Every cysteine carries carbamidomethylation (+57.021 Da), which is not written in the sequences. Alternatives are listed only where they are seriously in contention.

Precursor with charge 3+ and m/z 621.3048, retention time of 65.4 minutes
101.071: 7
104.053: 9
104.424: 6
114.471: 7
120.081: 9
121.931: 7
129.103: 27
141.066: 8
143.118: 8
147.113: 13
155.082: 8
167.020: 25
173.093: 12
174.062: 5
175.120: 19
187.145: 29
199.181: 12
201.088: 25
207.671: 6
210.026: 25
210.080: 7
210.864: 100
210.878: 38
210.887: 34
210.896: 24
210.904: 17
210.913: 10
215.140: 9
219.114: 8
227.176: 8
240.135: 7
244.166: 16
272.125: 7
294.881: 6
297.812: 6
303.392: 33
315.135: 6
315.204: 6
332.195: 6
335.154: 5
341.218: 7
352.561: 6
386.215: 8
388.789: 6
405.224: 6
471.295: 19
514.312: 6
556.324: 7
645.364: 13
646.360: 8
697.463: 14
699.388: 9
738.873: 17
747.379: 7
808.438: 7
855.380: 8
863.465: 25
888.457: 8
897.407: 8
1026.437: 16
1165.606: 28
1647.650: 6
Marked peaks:
175.12 → y(1)+ +R
386.22 → y(3)+ +PN
514.31 → y(4)+ +K
738.87 → y(12)++
201.09 → b(2)+ +AE
272.13 → b(3)+ +A
173.09 → a(2)+
101.07 → immonium Q
Leading candidate: AEANPWADHVQEKPNR
How sure: 0.90
Modified residues: none | Mass error: +3.1 ppm | Intensity explained: 12% | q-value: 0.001 | Protein match: von Willebrand factor A domain-containing protein 8 (c12.2, M9PHH0) | Protein positions: 1198-1213 | Organism: Drosophila melanogaster | Precursor neutral mass: 1860.893 Da

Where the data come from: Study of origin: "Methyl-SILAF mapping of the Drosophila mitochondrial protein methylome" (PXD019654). The sample is from Drosophila melanogaster. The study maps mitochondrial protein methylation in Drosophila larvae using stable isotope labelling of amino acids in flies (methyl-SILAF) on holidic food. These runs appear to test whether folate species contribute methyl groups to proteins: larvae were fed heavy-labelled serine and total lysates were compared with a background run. The digesting enzyme was trypsin. Precursors were fragmented using HCD.